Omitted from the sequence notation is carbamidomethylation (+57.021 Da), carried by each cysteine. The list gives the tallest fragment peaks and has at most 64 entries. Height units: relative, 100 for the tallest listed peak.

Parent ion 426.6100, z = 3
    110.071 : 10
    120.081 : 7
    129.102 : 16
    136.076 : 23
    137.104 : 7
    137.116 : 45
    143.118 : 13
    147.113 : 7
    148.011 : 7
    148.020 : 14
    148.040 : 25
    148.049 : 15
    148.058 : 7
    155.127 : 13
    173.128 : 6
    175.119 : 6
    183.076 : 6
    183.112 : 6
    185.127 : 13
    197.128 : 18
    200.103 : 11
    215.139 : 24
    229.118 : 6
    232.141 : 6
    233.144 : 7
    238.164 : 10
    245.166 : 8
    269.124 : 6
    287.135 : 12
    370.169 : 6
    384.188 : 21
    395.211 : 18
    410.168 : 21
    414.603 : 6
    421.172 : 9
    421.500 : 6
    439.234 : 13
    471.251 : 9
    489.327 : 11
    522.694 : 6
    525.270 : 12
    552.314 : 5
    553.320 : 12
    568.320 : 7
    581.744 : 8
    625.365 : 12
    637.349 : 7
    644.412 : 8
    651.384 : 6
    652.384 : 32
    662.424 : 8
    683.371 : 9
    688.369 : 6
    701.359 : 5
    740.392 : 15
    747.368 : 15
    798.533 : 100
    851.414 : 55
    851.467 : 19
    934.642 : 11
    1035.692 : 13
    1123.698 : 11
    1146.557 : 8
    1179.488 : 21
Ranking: {"EITK(+8.01)PLR(+10.01)PLGK(+8.01)": "weak"}
Neutral mass: 1276.808 Da
Peak labels:
  137.12 y(1)-H2O
  155.13 y(1)
  215.14 a(2)
  798.53 y(7)
  934.64 y(8)
  1035.69 y(9)
  1123.70 b(10)

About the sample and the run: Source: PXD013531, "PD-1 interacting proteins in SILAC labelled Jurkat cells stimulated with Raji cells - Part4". Biological source: Homo sapiens. The sample: strain: Jurkat T cells with heavy-labelled Raji B cells; material: PD-1-OST affinity-purified complexes from cell lysate; extract: Strep-Tactin affinity purification. Protein cleavage by trypsin. Instrument | Orbitrap Fusion Lumos. Note that fragments of known charge are reported as if singly charged.